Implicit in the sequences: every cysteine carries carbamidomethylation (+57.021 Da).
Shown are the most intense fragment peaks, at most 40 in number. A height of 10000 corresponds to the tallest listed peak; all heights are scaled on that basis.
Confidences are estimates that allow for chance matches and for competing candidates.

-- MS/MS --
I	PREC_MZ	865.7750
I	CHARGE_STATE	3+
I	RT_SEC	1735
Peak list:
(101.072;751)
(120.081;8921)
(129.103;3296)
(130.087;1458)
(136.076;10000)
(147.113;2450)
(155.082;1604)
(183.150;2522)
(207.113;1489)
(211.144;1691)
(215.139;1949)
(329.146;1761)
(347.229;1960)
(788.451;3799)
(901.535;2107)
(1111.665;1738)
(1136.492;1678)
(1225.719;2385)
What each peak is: immonium Q 101.07 | immonium F 120.08 | y1-H2O 129.10 | y1-NH3 130.09 | immonium Y 136.08 | y1 147.11 | internal GP 155.08 | internal PL-CO 183.15 | internal PL 211.14 | internal DNV 329.15 | y3 347.23 | y7 788.45 | y8 901.54 | y10 1111.67 | b11 1136.49 | y12 1225.72
Call: KDSGNTNQGSFYAGGPLIDNVLSLK
Certainty: very likely, 90%
Modifications: none
Monoisotopic mass: 2594.2976 Da
Precursor error: +2.1 ppm
Cleavages seen: 7 of 24
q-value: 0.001
Precursor neutral mass: 2594.303 Da

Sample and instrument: Enzyme: trypsin. The instrument used was Q Exactive.